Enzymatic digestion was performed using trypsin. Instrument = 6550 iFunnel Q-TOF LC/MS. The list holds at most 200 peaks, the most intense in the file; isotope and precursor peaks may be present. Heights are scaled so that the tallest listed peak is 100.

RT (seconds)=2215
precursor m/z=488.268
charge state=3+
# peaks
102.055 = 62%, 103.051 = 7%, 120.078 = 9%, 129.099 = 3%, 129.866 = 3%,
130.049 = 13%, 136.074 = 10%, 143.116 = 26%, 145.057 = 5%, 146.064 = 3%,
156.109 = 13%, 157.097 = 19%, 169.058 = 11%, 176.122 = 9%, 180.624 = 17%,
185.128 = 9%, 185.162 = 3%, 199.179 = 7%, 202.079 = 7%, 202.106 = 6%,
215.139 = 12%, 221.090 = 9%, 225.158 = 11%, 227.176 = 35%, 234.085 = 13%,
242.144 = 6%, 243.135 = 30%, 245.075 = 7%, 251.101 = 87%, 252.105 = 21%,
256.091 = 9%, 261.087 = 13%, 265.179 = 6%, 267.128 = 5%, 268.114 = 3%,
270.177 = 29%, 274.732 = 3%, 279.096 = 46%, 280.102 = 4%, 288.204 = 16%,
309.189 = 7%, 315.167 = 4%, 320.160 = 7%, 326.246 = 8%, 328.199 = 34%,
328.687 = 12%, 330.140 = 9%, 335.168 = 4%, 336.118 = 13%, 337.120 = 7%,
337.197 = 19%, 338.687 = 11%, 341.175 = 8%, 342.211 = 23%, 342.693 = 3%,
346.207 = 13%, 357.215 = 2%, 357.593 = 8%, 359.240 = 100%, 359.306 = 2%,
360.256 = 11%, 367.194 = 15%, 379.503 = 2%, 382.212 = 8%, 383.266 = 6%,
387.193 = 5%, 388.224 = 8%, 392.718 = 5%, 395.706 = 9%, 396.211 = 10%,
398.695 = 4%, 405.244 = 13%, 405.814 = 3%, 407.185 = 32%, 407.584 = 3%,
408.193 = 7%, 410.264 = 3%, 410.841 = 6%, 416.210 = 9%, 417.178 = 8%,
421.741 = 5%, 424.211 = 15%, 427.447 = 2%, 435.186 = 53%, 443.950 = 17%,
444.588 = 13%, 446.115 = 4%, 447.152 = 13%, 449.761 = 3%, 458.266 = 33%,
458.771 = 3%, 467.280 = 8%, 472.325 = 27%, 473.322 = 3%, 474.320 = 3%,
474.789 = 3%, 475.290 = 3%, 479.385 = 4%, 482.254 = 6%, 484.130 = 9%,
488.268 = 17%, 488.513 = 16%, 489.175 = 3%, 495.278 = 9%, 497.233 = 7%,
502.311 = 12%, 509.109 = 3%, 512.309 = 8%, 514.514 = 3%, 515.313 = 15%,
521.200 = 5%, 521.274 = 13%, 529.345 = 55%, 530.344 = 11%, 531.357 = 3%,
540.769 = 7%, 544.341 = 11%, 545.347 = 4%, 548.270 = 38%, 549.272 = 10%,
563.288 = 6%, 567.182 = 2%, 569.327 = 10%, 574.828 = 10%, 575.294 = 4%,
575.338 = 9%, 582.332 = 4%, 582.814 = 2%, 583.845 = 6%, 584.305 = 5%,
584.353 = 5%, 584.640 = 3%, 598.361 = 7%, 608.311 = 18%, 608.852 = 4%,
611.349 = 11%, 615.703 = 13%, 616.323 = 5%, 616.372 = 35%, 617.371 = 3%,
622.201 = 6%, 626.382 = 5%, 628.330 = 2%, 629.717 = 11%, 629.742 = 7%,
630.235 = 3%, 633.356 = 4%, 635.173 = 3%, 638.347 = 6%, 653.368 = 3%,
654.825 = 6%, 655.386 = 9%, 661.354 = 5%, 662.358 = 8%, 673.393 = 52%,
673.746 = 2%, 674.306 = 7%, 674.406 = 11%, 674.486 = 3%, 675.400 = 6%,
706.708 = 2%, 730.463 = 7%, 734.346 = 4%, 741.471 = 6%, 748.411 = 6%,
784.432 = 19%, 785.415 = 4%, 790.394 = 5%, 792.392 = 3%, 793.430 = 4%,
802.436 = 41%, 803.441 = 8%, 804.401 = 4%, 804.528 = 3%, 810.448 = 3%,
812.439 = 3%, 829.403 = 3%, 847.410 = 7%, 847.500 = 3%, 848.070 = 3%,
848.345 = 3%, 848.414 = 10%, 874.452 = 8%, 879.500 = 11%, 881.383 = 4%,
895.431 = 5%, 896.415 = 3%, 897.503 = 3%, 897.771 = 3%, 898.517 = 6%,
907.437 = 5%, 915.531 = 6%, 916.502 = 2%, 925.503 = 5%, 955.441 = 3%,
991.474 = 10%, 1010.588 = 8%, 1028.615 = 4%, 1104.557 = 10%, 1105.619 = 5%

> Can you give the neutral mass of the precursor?
1461.782 Da, from (m/z − 1.00728) × 3.

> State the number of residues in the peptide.
The peptide is 14 residues long.

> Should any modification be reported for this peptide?
The answer is no.

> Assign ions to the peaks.
| m/z | ion |
|---|---|
| 288.204 | y2 +LR |
| 359.240 | y3 +A |
| 472.325 | y4 +L |
| 529.345 | y5 +G |
| 265.179 | y5^2 |
| 616.372 | y6 +S |
| 673.393 | y7 +G |
| 337.197 | y7^2 |
| 802.436 | y8 +E |
| 915.531 | y9 +L |
| 458.266 | y9^2 |
| 1028.615 | y10 +L |
| 279.096 | b2 +DY |
| 336.118 | b3 +G |
| 435.186 | b4 +V |
| 548.270 | b5 +L |
| 661.354 | b6 +L |
| 790.394 | b7 +E |
| 847.410 | b8 +G |
| 991.474 | b10 +SG |
| 1104.557 | b11 +L |
| 342.211 | y3-17 |
| 512.309 | y5-17 |
| 598.361 | y6-18 |
| 655.386 | y7-18 |
| 328.199 | y7-18^2 |
| 328.687 | y7-17^2 |
| 784.432 | y8-18 |
| 785.415 | y8-17 |
| 392.718 | y8-18^2 |
| 897.503 | y9-18 |
| 898.517 | y9-17 |
| 449.761 | y9-17^2 |
| 1010.588 | y10-18 |
| 583.845 | y12-18^2 |
| 261.087 | b2-18 |
| 417.178 | b4-18 |
| 829.403 | b8-18 |
| 251.101 | a2 |
| 633.356 | a6 |
| 482.254 | parent-18^3 |
| 488.268 | parent^3 |
| 157.097 | GV internal |
| 185.128 | LA internal |
| 199.179 | LL-28 internal |
| 215.139 | LE-28 internal |
| 221.090 | YG internal |
| 227.176 | LL internal |
| 243.135 | LE internal |
| 315.167 | GSGL internal |
| 320.160 | YGV internal |
| 383.266 | GVLL internal |
| 102.055 | imm E |
| 136.074 | imm Y |
| 252.105 | a2 13C |
| 280.102 | b2 13C |
| 458.771 | y9^2 13C |
| 530.344 | y5 13C |
| 549.272 | b5 13C |
| 617.371 | y6 13C |
| 803.441 | y8 13C |

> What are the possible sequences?
* DYGVLLEGSGLALR (very high, 99%)

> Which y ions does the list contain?
y2, y3, y4, y5, y6, y7, y8, y9 and y10.